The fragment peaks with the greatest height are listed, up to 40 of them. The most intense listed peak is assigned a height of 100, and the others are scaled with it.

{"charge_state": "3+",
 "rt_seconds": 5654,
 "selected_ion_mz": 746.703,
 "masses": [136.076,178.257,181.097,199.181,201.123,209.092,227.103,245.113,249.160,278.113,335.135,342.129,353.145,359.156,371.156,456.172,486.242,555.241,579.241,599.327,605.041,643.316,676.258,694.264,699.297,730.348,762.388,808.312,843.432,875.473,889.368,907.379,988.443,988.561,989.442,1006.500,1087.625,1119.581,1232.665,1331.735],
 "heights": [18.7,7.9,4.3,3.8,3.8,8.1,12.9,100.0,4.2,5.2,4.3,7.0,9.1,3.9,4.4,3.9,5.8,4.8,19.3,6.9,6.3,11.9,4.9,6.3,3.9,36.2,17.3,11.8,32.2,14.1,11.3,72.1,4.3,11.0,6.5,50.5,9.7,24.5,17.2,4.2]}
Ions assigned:
m/z 245.113: y2
m/z 359.156: y3
m/z 643.316: y6
m/z 730.348: y7
m/z 843.432: y8
m/z 1006.500: y9
m/z 1119.581: y10
m/z 1232.665: y11
m/z 1331.735: y12
m/z 209.092: b2
m/z 353.145: b4
m/z 579.241: b6
m/z 694.264: b7
m/z 808.312: b8
m/z 907.379: b9
m/z 227.103: y2-H2O
m/z 342.129: y3-NH3
m/z 278.113: b3-H2O
m/z 335.135: b4-H2O
m/z 676.258: b7-H2O
m/z 889.368: b9-H2O
m/z 988.443: b10-H2O
m/z 181.097: a2
m/z 201.123: int. LS
m/z 371.156: int. SGPE
m/z 456.172: int. PEDN
m/z 555.241: int. PEDNV
m/z 136.076: immonium Y
Putative peptide: (pyro)-QPSGPEDNVVIIYLSRAGNPE (99%)
Theoretical neutral mass: 2237.0964 Da
Share of listed intensity explained: 84%
Bonds covered: 14 of 20
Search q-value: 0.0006
Taxon: Homo sapiens
Observed mass: 2237.087 Da
Stretches of unproven order: Q1-P2, S3-G4, P5-E6, R16-G18, P20-E21

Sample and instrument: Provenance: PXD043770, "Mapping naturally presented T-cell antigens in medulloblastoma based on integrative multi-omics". The biological source of the sample is Homo sapiens. Sample details: material: brain tumor tissue; clinical group: medulloblastoma; extract: HLA class II immunoprecipitation (Tü39 and L243). There was no protease digestion in this experiment. The mass spectrometer used was Orbitrap Fusion Lumos, with HCD as the fragmentation method.